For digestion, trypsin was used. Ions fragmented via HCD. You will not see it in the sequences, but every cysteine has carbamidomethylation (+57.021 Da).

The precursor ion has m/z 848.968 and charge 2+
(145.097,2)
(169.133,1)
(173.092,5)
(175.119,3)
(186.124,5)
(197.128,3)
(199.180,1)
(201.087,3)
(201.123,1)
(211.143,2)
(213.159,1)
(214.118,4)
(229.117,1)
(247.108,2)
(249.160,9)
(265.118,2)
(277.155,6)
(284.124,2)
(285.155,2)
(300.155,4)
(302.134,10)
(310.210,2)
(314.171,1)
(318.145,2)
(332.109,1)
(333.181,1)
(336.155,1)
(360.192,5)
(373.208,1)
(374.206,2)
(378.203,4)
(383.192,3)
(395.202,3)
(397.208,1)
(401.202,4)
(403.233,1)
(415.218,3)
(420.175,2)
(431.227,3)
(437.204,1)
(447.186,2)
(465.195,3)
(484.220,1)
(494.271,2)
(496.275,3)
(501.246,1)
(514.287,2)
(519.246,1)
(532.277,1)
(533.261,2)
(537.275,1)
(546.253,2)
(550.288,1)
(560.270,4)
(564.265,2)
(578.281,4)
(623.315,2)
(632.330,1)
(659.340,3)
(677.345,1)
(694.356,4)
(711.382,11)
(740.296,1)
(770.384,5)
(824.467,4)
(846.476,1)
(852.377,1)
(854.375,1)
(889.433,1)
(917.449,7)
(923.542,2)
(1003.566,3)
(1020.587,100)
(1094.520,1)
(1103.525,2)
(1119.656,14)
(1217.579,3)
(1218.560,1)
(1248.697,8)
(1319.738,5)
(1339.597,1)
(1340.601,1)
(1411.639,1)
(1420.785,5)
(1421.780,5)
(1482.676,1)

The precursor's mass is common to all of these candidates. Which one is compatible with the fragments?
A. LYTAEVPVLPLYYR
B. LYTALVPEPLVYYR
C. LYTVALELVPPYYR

A: LYTAEVPVLPLYYR.

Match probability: 0.99
Interpreted peaks:
- y1, 175.119
- y3, 501.246
- y5, 711.382
- y6, 824.467
- y7, 923.542
- y8, 1020.587
- y9, 1119.656
- y10, 1248.697
- y11, 1319.738
- y12, 1420.785
- b2, 277.155
- b3, 378.203
- b5, 578.281
- b6, 677.345
- y3-17, 484.220
- y5-17, 694.356
- y8-17, 1003.566
- b3-18, 360.192
- b4-18, 431.227
- b5-18, 560.270
- b6-18, 659.340
- a2, 249.160
- a5, 550.288
- internal TA-28, 145.097
- internal VP-28, 169.133
- internal TA, 173.092
- internal VP, 197.128
- internal AE, 201.087
- internal EV-28, 201.123
- internal LP, 211.143
- internal VL, 213.159
- internal EV, 229.117
- internal YT-18, 247.108
- internal YT, 265.118
- internal TAE-18, 284.124
- internal AEV, 300.155
- internal TAE, 302.134
- internal PVL, 310.210
- internal YTA-18, 318.145
- internal YTA, 336.155
- internal PLY, 374.206
- internal AEVP, 397.208
- internal TAEV, 401.202
- internal YTAE, 465.195
- y12 isotope, 1421.780